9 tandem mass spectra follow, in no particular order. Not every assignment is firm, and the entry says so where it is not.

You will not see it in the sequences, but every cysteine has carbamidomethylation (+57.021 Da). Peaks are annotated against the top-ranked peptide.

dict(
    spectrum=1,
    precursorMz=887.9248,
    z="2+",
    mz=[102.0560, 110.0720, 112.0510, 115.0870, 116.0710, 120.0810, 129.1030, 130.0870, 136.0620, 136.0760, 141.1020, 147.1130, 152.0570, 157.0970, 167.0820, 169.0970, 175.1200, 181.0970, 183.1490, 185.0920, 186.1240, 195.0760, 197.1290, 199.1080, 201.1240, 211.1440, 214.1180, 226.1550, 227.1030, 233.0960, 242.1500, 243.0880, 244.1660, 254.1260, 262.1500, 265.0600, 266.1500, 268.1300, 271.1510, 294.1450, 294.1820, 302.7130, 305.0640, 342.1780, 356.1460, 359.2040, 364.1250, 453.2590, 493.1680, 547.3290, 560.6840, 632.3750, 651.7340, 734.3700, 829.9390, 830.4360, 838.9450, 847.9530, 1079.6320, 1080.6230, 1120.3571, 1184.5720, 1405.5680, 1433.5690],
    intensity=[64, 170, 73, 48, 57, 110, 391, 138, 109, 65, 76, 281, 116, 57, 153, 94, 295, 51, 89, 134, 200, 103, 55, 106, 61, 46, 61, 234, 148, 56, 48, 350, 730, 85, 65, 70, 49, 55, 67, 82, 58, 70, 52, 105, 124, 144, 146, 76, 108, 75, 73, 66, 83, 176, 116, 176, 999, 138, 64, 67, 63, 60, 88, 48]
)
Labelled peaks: 136.0760 [immonium Y], 175.1200 [y1], 254.1260 [b2-NH3], 262.1500 [y2], 271.1510 [b2], 342.1780 [y3-NH3], 359.2040 [y3], 453.2590 [b4-H3PO4], 838.9450 [parent-H3PO4 2+]
Rank 1: NRLS[Phospho]QYSTVSSIPSR (0.50) / NRLSQYS[Phospho]TVSSIPSR (0.15) / NRLSQYST[Phospho]VSSIPSR (0.05) / NRLSQYSTVS[Phospho]SIPSR (0.05)
Same sequence; the site is what is uncertain.
Observed mass: 1773.835 Da

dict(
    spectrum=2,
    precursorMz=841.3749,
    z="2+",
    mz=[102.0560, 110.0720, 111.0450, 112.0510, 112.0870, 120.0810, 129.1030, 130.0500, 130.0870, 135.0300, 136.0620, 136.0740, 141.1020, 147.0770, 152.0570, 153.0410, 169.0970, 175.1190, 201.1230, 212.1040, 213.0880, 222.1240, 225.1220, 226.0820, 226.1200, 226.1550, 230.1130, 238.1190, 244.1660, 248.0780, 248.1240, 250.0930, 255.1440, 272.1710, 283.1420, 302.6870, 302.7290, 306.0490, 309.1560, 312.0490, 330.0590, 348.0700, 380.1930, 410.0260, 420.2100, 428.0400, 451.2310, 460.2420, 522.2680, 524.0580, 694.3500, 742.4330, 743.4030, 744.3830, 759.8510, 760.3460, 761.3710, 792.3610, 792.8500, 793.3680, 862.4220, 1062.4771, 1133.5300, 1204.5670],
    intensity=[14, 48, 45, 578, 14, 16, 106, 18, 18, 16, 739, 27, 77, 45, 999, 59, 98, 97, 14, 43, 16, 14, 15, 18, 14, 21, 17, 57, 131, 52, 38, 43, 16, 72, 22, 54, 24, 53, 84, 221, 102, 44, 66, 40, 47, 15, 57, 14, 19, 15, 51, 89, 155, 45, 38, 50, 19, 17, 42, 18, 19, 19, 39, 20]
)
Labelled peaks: 102.0560 [immonium E], 129.1030 [y1-H2O], 130.0870 [y1-NH3], 141.1020 [a2], 169.0970 [b2], 222.1240 [b3-H2O], 226.1550 [y2-H2O], 244.1660 [y2], 309.1560 [b4-H3PO4], 380.1930 [b5-H3PO4], 451.2310 [b6-H3PO4], 460.2420 [y4], 522.2680 [b7-H3PO4], 761.3710 [y7], 862.4220 [y8], 1062.4771 [y10], 1133.5300 [y11], 1204.5670 [y12]
Rank 1: APAS[Phospho]AAAAETATESEPK (0.90)
Modified residues: phosphorylation on S4; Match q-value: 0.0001; Observed mass: 1680.735 Da; Order not shown by the fragments: A1-P2, A3-A5, A8-E9, A11-E13, S14-E15, P16-K17

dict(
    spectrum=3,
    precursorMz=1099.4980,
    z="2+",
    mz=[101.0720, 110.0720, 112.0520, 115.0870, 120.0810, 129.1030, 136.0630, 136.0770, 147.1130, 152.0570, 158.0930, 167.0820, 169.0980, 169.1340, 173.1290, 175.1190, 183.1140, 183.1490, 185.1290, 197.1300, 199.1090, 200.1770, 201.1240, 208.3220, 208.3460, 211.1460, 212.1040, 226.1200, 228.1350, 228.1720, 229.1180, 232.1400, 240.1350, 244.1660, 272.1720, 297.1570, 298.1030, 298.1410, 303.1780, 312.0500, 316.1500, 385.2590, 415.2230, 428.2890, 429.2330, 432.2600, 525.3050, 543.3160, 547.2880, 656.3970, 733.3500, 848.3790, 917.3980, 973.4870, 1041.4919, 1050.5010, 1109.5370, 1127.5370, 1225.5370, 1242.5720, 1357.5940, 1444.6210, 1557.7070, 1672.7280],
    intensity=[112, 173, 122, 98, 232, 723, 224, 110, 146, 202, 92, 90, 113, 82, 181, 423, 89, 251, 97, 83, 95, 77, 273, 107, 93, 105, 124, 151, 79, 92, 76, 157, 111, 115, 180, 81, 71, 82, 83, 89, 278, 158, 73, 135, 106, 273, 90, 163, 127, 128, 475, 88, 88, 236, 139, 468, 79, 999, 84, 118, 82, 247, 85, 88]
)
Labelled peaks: 158.0930 [y1-NH3], 173.1290 [int(VT-CO)], 175.1190 [y1], 183.1140 [int(VT-H2O)], 200.1770 [a2], 201.1240 [int(VT)], 211.1460 [b2-NH3], 228.1720 [b2], 229.1180 [int(DI)], 232.1400 [y2], 298.1410 [int(TVD-H2O)], 316.1500 [int(TVD)], 415.2230 [int(VTVD)], 428.2890 [b4], 429.2330 [int(TVDI)], 432.2600 [y4], 525.3050 [b5-H2O], 543.3160 [b5], 547.2880 [y5], 656.3970 [b6], 733.3500 [y7], 848.3790 [y8], 917.3980 [y9-H3PO4], 973.4870 [b9], 1050.5010 [parent-H3PO4 2+], 1127.5370 [y11-H3PO4], 1242.5720 [y12-H3PO4], 1357.5940 [y13-H3PO4], 1444.6210 [y14-H3PO4], 1557.7070 [y15-H3PO4], 1672.7280 [y16-H3PO4]
Rank 1: KVTVDISDDPIS[Phospho]DGEDTVGR (0.99)
Modified residues: phosphorylation on S12; Observed mass: 2196.981 Da; Order not shown by the fragments: K1-V2, T3-V4, S7-D9, P10-S12, G14-E15, T17-V18

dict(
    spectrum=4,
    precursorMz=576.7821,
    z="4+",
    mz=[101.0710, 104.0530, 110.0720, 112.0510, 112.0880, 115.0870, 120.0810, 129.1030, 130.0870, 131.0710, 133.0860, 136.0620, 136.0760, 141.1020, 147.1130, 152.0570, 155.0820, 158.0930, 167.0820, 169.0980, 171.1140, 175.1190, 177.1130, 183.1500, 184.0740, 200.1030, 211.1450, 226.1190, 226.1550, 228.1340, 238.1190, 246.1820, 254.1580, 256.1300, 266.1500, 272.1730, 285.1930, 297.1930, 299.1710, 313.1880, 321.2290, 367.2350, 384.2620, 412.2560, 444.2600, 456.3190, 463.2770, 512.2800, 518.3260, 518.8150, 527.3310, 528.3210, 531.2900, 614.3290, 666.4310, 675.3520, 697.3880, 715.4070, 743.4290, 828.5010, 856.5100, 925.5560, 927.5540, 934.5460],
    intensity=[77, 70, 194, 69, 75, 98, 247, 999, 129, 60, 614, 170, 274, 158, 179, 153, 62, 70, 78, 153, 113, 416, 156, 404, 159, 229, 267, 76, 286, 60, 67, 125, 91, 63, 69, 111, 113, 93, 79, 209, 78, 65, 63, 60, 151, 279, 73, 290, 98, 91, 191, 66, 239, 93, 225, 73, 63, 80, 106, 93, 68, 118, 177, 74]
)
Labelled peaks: 112.0880 [immonium R-NH3], 120.0810 [immonium F], 158.0930 [y1-NH3], 175.1190 [y1], 183.1500 [a2], 211.1450 [b2], 266.1500 [y5 2+], 531.2900 [y5], 614.3290 [y6-H3PO4]
Rank 1: IPLPASFGSKT[Phospho]PTSKT[Phospho]PTASR (0.20) / IPLPAS[Phospho]FGSKTPTSKT[Phospho]PTASR (0.05) / IPLPASFGS[Phospho]KTPTSKT[Phospho]PTASR (0.05)
Same sequence; the site is what is uncertain.
Observed mass: 2303.099 Da

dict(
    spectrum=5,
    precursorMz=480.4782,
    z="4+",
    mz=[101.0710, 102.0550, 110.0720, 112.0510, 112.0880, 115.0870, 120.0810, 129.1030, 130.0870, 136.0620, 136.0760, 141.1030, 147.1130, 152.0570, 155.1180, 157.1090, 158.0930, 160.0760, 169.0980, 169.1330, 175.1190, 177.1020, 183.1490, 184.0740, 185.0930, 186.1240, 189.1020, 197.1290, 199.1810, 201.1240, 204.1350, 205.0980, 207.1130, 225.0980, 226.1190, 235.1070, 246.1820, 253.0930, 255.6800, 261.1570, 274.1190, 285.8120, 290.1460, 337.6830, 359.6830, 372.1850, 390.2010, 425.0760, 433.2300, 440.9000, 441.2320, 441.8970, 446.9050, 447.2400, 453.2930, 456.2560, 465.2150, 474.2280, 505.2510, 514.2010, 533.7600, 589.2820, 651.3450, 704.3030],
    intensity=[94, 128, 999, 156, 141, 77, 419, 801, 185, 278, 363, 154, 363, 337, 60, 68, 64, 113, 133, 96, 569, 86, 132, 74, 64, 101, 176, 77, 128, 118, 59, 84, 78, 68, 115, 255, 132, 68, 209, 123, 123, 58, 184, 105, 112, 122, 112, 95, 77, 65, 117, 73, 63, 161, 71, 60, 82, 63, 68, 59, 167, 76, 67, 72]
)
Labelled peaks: 101.0710 [immonium Q], 110.0720 [immonium H], 112.0880 [immonium R-NH3], 157.1090 [y1-H2O], 158.0930 [y1-NH3], 175.1190 [y1], 186.1240 [b5 3+], 290.1460 [y2], 474.2280 [b9-H2O 2+], 704.3030 [y6]
Rank 1: RKASIS[Phospho]NGAHIQNGDDR (0.30) / RKAS[Phospho]ISNGAHIQNGDDR (0.15)
Same sequence; the site is what is uncertain.
Observed mass: 1917.884 Da

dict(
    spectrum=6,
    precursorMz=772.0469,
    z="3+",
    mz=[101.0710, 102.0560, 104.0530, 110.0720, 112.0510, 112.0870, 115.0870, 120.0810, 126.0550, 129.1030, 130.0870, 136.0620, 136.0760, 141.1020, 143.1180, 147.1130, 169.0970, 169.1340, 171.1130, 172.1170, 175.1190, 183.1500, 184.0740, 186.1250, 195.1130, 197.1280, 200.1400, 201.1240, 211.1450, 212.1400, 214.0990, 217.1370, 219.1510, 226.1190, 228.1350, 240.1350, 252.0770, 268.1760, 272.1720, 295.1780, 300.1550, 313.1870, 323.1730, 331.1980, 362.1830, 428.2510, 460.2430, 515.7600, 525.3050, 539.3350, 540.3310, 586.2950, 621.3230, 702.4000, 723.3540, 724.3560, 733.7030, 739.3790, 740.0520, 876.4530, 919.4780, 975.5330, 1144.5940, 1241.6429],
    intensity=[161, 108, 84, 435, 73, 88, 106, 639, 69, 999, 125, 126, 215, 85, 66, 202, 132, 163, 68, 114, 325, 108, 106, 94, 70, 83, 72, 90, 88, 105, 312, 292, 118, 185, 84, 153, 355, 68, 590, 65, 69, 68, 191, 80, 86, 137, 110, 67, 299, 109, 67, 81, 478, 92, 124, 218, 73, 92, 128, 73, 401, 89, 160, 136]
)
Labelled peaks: 101.0710 [immonium Q], 102.0560 [a1], 110.0720 [immonium H], 112.0870 [immonium R-NH3], 175.1190 [y1], 240.1350 [b2-H2O], 272.1720 [y2], 300.1550 [int(LAD)], 323.1730 [int(PPQ)], 362.1830 [y6 2+], 460.2430 [y8 2+], 515.7600 [y9-NH3 2+], 586.2950 [y5], 621.3230 [y11 2+], 723.3540 [y6], 876.4530 [b8-H3PO4], 919.4780 [y8], 975.5330 [b9-H3PO4], 1144.5940 [y10], 1241.6429 [y11]
Rank 1: EKHS[Phospho]LADIVPPQPVHNAEPR (0.90)
Modified residues: phosphorylation on S4; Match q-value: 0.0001; Observed mass: 2313.119 Da; Order not shown by the fragments: E1-V9, P11-Q12, P13-V14, N16-E18

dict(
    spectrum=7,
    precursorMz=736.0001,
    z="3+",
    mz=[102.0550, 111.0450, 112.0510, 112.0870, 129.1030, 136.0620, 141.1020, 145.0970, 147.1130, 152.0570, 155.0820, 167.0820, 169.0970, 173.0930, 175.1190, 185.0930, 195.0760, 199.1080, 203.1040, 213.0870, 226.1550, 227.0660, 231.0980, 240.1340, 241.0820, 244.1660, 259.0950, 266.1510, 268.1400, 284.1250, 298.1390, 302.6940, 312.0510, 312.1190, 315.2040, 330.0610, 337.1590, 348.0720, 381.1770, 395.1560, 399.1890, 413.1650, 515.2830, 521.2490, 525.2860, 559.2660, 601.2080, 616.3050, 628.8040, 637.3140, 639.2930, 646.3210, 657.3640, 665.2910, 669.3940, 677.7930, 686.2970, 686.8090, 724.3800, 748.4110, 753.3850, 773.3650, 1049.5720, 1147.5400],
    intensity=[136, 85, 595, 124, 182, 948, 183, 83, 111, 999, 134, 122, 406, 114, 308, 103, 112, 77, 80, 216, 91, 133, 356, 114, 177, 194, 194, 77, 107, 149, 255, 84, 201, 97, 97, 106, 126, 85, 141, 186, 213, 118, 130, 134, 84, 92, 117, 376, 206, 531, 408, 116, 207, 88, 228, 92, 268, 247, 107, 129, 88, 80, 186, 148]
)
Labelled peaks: 102.0550 [a1], 129.1030 [y1-H2O], 147.1130 [y1], 226.1550 [y2-H2O], 231.0980 [a2], 241.0820 [b2-H2O], 244.1660 [y2], 259.0950 [b2], 312.1190 [b3-H2O], 315.2040 [y3], 413.1650 [b4-H2O], 525.2860 [y10-H3PO4 2+], 669.3940 [y6], 724.3800 [y14-H3PO4 2+], 773.3650 [y14 2+], 1049.5720 [y10-H3PO4], 1147.5400 [y10]
Rank 1: EEATETPAETPAET[Phospho]PKEAPK (0.90)
Modified residues: phosphorylation on T14; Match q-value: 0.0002; Observed mass: 2204.978 Da; Order not shown by the fragments: A3-T6, P7-T10, P11-T14, P15-E17

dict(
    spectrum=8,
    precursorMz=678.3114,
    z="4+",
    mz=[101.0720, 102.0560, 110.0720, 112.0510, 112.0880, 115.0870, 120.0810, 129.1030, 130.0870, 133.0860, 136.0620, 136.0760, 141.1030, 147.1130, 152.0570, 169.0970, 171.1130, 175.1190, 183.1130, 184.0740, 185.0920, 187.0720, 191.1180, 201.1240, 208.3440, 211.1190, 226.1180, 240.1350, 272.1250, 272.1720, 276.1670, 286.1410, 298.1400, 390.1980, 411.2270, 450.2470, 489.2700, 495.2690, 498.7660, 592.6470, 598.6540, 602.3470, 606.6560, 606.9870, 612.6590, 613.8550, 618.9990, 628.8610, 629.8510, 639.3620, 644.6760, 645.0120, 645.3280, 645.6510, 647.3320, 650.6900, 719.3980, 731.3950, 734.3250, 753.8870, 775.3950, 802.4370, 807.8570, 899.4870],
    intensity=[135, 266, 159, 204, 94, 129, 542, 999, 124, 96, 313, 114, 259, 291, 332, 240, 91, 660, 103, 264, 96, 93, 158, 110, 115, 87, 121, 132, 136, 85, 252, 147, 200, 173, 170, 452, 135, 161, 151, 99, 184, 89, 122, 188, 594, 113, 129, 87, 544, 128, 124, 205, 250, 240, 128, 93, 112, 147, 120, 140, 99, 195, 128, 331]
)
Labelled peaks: 102.0560 [immonium E], 112.0880 [immonium R-NH3], 129.1030 [y1-H2O], 130.0870 [y1-NH3], 147.1130 [y1], 187.0720 [b2], 298.1400 [b3-NH3], 390.1980 [y3], 450.2470 [y8 2+], 489.2700 [y4], 602.3470 [y5], 731.3950 [y6], 802.4370 [y7], 807.8570 [b17-H3PO4 2+], 899.4870 [y8]
Rank 1: GEKGDSS[Phospho]AGSRPDSATEVPAELVNEK (0.30) / GEKGDS[Phospho]SAGSRPDSATEVPAELVNEK (0.25) / GEKGDSSAGSRPDS[Phospho]ATEVPAELVNEK (0.15) / GEKGDSSAGS[Phospho]RPDSATEVPAELVNEK (0.15)
Same sequence; the site is what is uncertain.
Observed mass: 2709.216 Da

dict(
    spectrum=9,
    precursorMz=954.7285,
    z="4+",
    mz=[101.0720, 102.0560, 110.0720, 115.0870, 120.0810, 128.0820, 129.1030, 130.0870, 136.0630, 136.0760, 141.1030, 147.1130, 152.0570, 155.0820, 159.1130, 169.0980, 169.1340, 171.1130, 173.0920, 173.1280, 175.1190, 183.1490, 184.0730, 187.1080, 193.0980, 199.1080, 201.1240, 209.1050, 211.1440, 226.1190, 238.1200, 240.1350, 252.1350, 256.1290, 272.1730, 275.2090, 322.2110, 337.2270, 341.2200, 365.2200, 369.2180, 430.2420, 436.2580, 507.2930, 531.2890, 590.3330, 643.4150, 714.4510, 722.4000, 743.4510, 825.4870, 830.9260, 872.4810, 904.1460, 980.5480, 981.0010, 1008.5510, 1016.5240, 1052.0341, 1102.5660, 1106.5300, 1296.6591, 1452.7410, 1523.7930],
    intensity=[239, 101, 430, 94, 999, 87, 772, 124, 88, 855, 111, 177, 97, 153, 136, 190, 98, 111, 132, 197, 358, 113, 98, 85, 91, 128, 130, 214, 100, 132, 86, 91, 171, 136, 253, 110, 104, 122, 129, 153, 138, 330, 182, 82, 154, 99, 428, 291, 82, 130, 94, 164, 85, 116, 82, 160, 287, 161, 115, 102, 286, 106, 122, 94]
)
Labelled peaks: 102.0560 [immonium E], 110.0720 [immonium H], 175.1190 [y1], 238.1200 [int(TPG-H2O)], 252.1350 [int(PPG)], 256.1290 [int(TPG)], 365.2200 [int(LPPG)], 430.2420 [y4], 436.2580 [int(PPGLA)], 507.2930 [int(PPGLAA)], 531.2890 [y5], 722.4000 [b15-H3PO4 2+], 743.4510 [y7], 830.9260 [y16 2+], 872.4810 [y8], 904.1460 [y29 3+], 981.0010 [y20 2+], 1008.5510 [b10-H3PO4], 1016.5240 [y21 2+], 1052.0341 [y22 2+], 1102.5660 [y23 2+], 1106.5300 [b10], 1296.6591 [y12], 1452.7410 [y14], 1523.7930 [y15]
Rank 1: TSVS[Phospho]PTRSPLPPGLAATAAGGSVHAGVESAHEVLTPGTR (0.45) / TSVSPTRS[Phospho]PLPPGLAATAAGGSVHAGVESAHEVLTPGTR (0.25) / TS[Phospho]VSPTRSPLPPGLAATAAGGSVHAGVESAHEVLTPGTR (0.10)
Same sequence; the site is what is uncertain.
Observed mass: 3814.885 Da

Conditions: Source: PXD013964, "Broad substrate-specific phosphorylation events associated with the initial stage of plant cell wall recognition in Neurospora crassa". organism=Neurospora crassa. The protease here was trypsin. The instrument in this experiment was Q Exactive.